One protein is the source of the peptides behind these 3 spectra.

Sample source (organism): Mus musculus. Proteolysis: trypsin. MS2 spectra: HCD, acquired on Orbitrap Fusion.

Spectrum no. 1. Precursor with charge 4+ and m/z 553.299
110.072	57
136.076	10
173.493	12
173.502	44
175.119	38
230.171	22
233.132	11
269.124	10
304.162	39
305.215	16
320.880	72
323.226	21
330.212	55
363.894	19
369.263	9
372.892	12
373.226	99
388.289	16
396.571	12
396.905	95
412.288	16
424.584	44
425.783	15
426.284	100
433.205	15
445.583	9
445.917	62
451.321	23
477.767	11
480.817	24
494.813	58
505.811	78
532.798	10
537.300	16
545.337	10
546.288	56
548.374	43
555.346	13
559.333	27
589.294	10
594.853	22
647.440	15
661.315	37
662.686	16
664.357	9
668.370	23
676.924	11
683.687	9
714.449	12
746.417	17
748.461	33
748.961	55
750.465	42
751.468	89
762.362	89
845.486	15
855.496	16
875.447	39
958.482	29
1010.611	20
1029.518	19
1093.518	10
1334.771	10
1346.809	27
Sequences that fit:
#1 [TMTpro]-NK[TMTpro]HEAM[Oxidation]ITDLEER (99%)
Peak labels:
110.072	57	imm. H
136.076	10	unknown
173.493	12	unknown
173.502	44	unknown
175.119	38	y1
230.171	22	unknown
233.132	11	unknown
269.124	10	unknown
304.162	39	y2
305.215	16	tag ion
320.880	72	unknown
323.226	21	unknown
330.212	55	b3(3+)
363.894	19	unknown
369.263	9	unknown
372.892	12	unknown
373.226	99	b4(3+)
388.289	16	unknown
396.571	12	unknown
396.905	95	b5(3+)
412.288	16	unknown
424.584	44	unknown
425.783	15	unknown
426.284	100	b2(2+)
433.205	15	y3
445.583	9	unknown
445.917	62	b6(3+)
451.321	23	unknown
477.767	11	unknown
480.817	24	unknown
494.813	58	b3(2+)
505.811	78	unknown
532.798	10	unknown
537.300	16	prec-CH4SO(4+)
545.337	10	unknown
546.288	56	y4
548.374	43	unknown
555.346	13	unknown
559.333	27	b4(2+)
589.294	10	unknown
594.853	22	b5(2+)
647.440	15	unknown
661.315	37	y5
662.686	16	unknown
664.357	9	unknown
668.370	23	b6(2+)
676.924	11	unknown
683.687	9	unknown
714.449	12	unknown
746.417	17	unknown
748.461	33	unknown
748.961	55	unknown
750.465	42	unknown
751.468	89	unknown
762.362	89	y6
845.486	15	unknown
855.496	16	unknown
875.447	39	y7
958.482	29	y8-CH4SO
1010.611	20	unknown
1029.518	19	y9-CH4SO
1093.518	10	y9
1334.771	10	unknown
1346.809	27	unknown

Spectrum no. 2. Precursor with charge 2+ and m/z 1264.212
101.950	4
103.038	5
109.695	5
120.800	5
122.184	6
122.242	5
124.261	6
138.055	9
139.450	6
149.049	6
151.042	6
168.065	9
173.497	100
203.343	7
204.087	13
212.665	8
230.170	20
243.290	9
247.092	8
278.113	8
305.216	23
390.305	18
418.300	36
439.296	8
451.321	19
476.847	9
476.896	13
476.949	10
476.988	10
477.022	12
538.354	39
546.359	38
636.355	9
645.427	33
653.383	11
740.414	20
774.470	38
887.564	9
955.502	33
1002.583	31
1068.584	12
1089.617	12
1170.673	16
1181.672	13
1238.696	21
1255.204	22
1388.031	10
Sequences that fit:
#1 [TMTpro]-LQVELDSVTGLLSQSDSK[TMTpro] (99%)
Peak labels:
101.950	4	unknown
103.038	5	unknown
109.695	5	unknown
120.800	5	unknown
122.184	6	unknown
122.242	5	unknown
124.261	6	unknown
138.055	9	unknown
139.450	6	unknown
149.049	6	unknown
151.042	6	unknown
168.065	9	unknown
173.497	100	unknown
203.343	7	unknown
204.087	13	unknown
212.665	8	unknown
230.170	20	unknown
243.290	9	unknown
247.092	8	unknown
278.113	8	unknown
305.216	23	tag ion
390.305	18	a1
418.300	36	b1
439.296	8	unknown
451.321	19	y1
476.847	9	unknown
476.896	13	unknown
476.949	10	unknown
476.988	10	unknown
477.022	12	unknown
538.354	39	y2
546.359	38	b2
636.355	9	y3-NH3
645.427	33	b3
653.383	11	y3
740.414	20	y4
774.470	38	b4
887.564	9	unknown
955.502	33	y6
1002.583	31	b6
1068.584	12	y7
1089.617	12	b7
1170.673	16	b8-H2O
1181.672	13	y8
1238.696	21	y9
1255.204	22	prec-H2O(2+)
1388.031	10	unknown

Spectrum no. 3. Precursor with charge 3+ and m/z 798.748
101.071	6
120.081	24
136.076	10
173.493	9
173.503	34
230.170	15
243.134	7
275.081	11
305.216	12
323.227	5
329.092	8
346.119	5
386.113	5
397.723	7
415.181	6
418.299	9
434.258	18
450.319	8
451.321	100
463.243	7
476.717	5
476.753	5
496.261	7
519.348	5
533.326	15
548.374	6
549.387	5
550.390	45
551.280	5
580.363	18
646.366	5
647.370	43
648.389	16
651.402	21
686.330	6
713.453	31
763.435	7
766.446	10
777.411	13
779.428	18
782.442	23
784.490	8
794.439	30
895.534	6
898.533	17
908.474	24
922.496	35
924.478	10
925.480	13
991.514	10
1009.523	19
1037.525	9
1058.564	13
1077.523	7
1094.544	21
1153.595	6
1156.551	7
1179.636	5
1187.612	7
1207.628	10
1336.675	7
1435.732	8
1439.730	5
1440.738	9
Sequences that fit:
#1 [TMTpro]-LTEMETM[Oxidation]QSQLMAEK[TMTpro] (99%)
Peak labels:
101.071	6	imm. Q
120.081	24	unknown
136.076	10	unknown
173.493	9	unknown
173.503	34	unknown
230.170	15	unknown
243.134	7	unknown
275.081	11	unknown
305.216	12	tag ion
323.227	5	unknown
329.092	8	unknown
346.119	5	unknown
386.113	5	unknown
397.723	7	unknown
415.181	6	unknown
418.299	9	b1
434.258	18	unknown
450.319	8	unknown
451.321	100	y1
463.243	7	unknown
476.717	5	unknown
476.753	5	unknown
496.261	7	unknown
519.348	5	b2
533.326	15	unknown
548.374	6	unknown
549.387	5	unknown
550.390	45	unknown
551.280	5	unknown
580.363	18	y2
646.366	5	unknown
647.370	43	unknown
648.389	16	b3
651.402	21	y3
686.330	6	unknown
713.453	31	unknown
763.435	7	unknown
766.446	10	unknown
777.411	13	prec-CH4SO(3+)
779.428	18	b4
782.442	23	y4
784.490	8	unknown
794.439	30	unknown
895.534	6	y5
898.533	17	unknown
908.474	24	b5
922.496	35	unknown
924.478	10	unknown
925.480	13	unknown
991.514	10	b6-H2O
1009.523	19	b6
1037.525	9	unknown
1058.564	13	unknown
1077.523	7	unknown
1094.544	21	unknown
1153.595	6	unknown
1156.551	7	b7
1179.636	5	unknown
1187.612	7	unknown
1207.628	10	unknown
1336.675	7	unknown
1435.732	8	unknown
1439.730	5	unknown
1440.738	9	unknown

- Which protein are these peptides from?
  Myosin-9 (Myh9, Q8VDD5).